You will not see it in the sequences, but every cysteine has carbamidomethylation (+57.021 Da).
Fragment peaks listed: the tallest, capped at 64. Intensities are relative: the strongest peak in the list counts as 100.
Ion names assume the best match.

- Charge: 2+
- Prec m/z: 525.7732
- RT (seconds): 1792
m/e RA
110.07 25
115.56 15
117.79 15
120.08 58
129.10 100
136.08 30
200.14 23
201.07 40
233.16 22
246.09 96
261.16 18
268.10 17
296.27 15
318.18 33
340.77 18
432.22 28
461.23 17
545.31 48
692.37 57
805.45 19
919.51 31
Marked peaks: 120.08 (Imm-F), 129.10 (y1-H2O), 246.09 (b2), 261.16 (y2), 318.18 (y3), 432.22 (y4), 545.31 (y5), 692.37 (y6), 805.45 (y7), 919.51 (y8)
Top hit: MNIFINGNK
Match confidence: 99%
Elemental formula: C46H75N13O13S; Calculated mass: 1049.5328 Da; Mass error: -0.9 ppm; Bond coverage: 7 of 8; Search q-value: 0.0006; Order taken from the database: N8-K9

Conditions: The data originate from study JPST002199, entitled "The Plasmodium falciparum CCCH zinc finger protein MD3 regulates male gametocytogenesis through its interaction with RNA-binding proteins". Recorded for this sample: organism: Plasmodium falciparum. The enzyme used for digestion was trypsin. Spectra were acquired by HCD fragmentation.